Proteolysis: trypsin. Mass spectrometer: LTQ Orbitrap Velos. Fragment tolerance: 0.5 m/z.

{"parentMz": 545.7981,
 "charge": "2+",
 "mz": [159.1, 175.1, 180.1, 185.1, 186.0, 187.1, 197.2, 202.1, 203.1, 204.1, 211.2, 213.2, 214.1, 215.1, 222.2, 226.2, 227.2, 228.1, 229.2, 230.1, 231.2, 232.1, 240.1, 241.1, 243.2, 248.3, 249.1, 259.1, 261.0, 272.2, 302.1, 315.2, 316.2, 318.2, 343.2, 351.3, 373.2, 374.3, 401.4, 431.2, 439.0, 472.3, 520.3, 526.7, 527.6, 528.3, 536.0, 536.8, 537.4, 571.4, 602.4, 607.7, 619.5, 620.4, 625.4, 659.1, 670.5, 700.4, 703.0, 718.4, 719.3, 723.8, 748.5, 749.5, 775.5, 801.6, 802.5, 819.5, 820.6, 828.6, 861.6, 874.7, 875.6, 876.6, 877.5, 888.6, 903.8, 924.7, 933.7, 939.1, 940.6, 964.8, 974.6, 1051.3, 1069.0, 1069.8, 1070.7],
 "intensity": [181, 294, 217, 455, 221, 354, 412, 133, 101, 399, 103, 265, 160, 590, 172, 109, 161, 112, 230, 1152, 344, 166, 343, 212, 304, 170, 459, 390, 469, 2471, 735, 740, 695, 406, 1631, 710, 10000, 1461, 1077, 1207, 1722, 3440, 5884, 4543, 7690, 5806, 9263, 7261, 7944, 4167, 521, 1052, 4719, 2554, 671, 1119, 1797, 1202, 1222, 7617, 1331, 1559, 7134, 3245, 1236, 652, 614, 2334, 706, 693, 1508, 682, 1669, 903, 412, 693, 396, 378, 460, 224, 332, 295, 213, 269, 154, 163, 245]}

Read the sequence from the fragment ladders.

The 2+ precursor at m/z 545.7981 corresponds to a neutral mass of 1089.582 Da.

y ladder, starting at 19.018 for water plus a proton, read from the C-terminus:
y1 175.1: +156.1 = R
y2 272.2: +97.1 = P
y3 373.2: +101.0 = T
y4 520.3: +147.1 = F
y5 619.5: +99.2 = V
y6 748.5: +129.0 = E
y7 861.6: +113.1 = L/I
How far from the last y ion to MH+? 229.0 = maybe D + N, or K/Q + T; order not shown

b series | from N-terminus | start H+ (1.007):
b2 159.1: +158.1 = maybe A + S, or G + T; order not shown
b3 230.1: +71.0 = A
b4 343.2: +113.1 = L/I
b5 472.3: +129.1 = E
b6 571.4: +99.1 = V
b7 718.4: +147.0 = F
b8 819.5: +101.1 = T
Interval from the last b ion to the full peptide (MH+ less H2O): 253.1 = maybe P + R; order not shown

Together the steps give {158.1}ALEVFTPR, with each open stretch written as its mass. Each L may be isoleucine.

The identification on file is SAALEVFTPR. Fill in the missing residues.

Gap 158.1 -> SA (158.069)
The whole peptide comes to 1089.582 Da, against 1089.582 measured.

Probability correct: 0.99
Annotated peaks:
- 373.2: y3
- 718.4: b7
- 748.5: y6
- 520.3: y4
- 619.5: y5
- 571.4: b6
- 472.3: b5
- 749.5: y6 M+1
- 620.4: y5 M+1
- 272.2: y2
- 819.5: b8
- 343.2: b4
- 861.6: y7
- 374.3: y3 M+1
- 719.3: b7 M+1
- 431.2: y7++
- 700.4: b7-H2O
- 230.1: b3
- 315.2: a4
- 820.6: b8 M+1
- 888.6: a9
- 801.6: b8-H2O
- 602.4: y5-NH3
- 175.1: y1
- 159.1: b2